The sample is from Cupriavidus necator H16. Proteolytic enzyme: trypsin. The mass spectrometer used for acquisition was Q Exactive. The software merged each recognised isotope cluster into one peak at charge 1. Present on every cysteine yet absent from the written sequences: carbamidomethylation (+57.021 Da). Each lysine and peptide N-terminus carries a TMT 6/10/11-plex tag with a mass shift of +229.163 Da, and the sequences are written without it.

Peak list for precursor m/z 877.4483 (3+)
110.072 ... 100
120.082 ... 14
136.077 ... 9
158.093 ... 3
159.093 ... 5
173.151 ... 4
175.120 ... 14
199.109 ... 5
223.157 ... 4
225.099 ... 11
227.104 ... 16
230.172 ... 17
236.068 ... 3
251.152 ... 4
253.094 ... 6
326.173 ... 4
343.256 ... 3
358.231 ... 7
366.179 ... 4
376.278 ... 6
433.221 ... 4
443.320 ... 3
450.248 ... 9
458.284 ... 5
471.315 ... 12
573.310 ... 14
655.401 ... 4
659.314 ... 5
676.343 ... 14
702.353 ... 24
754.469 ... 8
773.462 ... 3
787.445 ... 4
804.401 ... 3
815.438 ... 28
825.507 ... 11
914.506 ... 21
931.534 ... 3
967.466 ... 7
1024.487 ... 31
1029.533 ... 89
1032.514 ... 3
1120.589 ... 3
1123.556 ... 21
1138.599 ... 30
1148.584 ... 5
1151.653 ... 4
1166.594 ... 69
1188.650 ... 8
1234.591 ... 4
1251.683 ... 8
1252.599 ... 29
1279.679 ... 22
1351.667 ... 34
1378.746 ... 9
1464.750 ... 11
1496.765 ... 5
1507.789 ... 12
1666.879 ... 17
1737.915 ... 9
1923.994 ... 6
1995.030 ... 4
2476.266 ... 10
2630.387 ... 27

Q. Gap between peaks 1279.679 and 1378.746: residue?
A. The gap amounts to 99.067; the matching residue is valine (V) at residue mass 99.068.

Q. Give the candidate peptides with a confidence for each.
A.
  LDDELVDHLVEVGYQPEFGAR (prob. 99%)

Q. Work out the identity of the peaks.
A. immonium H at 110.072 | immonium F at 120.082 | immonium Y at 136.077 | y1-NH3 at 158.093 | y1 at 175.120 | int. PE-CO at 199.109 | int. HL-CO at 223.157 | int. DH-CO at 225.099 | int. PE at 227.104 | tag ion at 230.172 | int. HL at 251.152 | int. DH at 253.094 | b1 at 343.256 | int. DHL at 366.179 | y4-NH3 at 433.221 | y4 at 450.248 | b2 at 458.284 | b3 at 573.310 | y6-NH3 at 659.314 | y6 at 676.343 | b4 at 702.353 | a5 at 787.445 | y7 at 804.401 | b5 at 815.438 | b6 at 914.506 | y8 at 967.466 | y9 at 1024.487 | b7 at 1029.533 | y10 at 1123.556 | a8 at 1138.599 | b8-H2O at 1148.584 | b8 at 1166.594 | y11-H2O at 1234.591 | a9 at 1251.683 | y11 at 1252.599 | b9 at 1279.679 | y12 at 1351.667 | b10 at 1378.746 | y13 at 1464.750 | b11 at 1507.789